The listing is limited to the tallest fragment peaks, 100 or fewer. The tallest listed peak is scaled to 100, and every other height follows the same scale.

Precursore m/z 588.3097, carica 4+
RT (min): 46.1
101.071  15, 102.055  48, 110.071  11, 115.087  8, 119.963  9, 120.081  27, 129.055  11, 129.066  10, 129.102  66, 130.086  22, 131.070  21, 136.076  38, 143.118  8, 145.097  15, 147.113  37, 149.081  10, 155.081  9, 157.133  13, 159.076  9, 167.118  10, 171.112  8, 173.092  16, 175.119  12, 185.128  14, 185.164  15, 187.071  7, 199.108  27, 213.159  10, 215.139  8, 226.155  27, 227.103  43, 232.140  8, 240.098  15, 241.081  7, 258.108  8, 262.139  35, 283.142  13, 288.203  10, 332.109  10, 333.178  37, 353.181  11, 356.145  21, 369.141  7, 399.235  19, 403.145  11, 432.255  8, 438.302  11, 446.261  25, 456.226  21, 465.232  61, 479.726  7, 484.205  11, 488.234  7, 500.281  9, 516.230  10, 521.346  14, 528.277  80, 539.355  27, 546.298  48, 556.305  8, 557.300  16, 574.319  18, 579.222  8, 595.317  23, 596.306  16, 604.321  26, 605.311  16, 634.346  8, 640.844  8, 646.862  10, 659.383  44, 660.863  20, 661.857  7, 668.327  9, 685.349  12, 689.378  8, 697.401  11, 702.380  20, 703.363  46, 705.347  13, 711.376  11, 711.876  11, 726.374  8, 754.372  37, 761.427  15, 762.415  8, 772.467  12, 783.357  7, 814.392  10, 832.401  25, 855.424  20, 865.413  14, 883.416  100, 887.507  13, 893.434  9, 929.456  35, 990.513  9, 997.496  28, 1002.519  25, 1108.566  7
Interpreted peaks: y1 +K 147.113 | y2 +D 262.139 | y3 +A 333.178 | y4 +L 446.261 | y5 +Q 574.319 | y6 +E 703.363 | y7 +E 832.401 | y8 +P 929.456 | y8^2+ 465.232 | b3 +RLE 399.235 | b4 +E 528.277 | b6 +PE 754.372 | b7 +E 883.416 | b9 +PK 1108.566 | b10^2+ +V 604.321 | b11^2+ +L 660.863 | y1-H2O 129.102 | y1-NH3 130.086 | y5-H2O 556.305 | y6-H2O 685.349 | y7-H2O 814.392 | y8-H2O^2+ 456.226 | b7-H2O 865.413 | b10-H2O^2+ 595.317 | b12-H2O^2+ 702.380 | a4 500.281 | a6 726.374 | a7 855.424 | internal LA-CO 157.133 | internal AD-CO 159.076 | internal TP-CO 171.112 | internal LA 185.128 | internal VL-CO 185.164 | internal AD 187.071 | internal TP 199.108 | internal VL 213.159 | internal LT 215.139 | internal PK 226.155 | internal EP 227.103 | internal EQ-H2O 240.098 | internal EQ 258.108 | internal EEP 356.145 | internal PEEQ 484.205 | internal PKVLT 539.355 | internal PEEQLA 668.327 | imm. Q 101.071 | imm. E 102.055
Potential peptides:
  RLEEPEEPKVLTPEEQLADK [confident]
Explained intensity: 62%
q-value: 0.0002
Protein: Eukaryotic translation initiation factor 3 subunit J (EIF3J, O75822)
Residues: 98-117
Precursor neutral mass: 2349.210 Da
Probably mixed in: ATDDLINVTGR [z=2] - b2 173.092 | y1 175.119 | y2 232.140 | b4 403.145 | y4 432.255 | b5 516.230 | y5 546.298 | y6 659.383 | y7 772.467 | y9 1002.519

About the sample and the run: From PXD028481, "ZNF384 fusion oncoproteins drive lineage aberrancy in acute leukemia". Taxon: Homo sapiens. Digestion: trypsin. Tandem mass spectra were obtained on Q Exactive by means of HCD fragmentation.